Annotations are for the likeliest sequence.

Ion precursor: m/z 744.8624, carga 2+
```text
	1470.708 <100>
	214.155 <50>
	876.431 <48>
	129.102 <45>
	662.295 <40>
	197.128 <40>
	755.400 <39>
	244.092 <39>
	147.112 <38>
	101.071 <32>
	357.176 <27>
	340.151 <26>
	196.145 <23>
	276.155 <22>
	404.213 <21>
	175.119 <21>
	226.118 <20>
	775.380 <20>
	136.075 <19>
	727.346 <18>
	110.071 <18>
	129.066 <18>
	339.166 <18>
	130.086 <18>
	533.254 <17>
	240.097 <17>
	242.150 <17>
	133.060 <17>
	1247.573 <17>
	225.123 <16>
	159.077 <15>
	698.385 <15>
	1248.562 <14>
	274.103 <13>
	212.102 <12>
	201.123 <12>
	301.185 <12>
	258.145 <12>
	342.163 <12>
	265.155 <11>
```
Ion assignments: a2 (214.155), y7 (876.431), y1-H2O (129.102), y5 (662.295), DQ internal (244.092), y1 (147.112), a1 (101.071), b3 (357.176), b3-NH3 (340.151), y2 (276.155), y3 (404.213), y6 (775.380), b3-H2O (339.166), y1-NH3 (130.086), y4 (533.254), b2 (242.150), y10 (1247.573), b2-NH3 (225.123), y2-H2O (258.145)
Rank 1: QLDQQTLEEQEK
Reliability: confident, 99%
Other contenders: none in contention
Modifications: none; Formula: C61H101N17O26; Theoretical neutral mass: 1487.7104 Da; Bond coverage: 9 of 11; Protein: Methionine aminopeptidase 2 (metap2b, Q7SXK1); Species: Danio rerio; Neutral mass: 1487.710 Da

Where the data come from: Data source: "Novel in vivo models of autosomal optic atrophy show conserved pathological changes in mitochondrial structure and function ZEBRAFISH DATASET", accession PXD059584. Source organism: Danio rerio. The sample: material: larval heads. Enzyme used for proteolysis: trypsin. Source instrument: Q Exactive. Note that fragments of known charge are reported as if singly charged.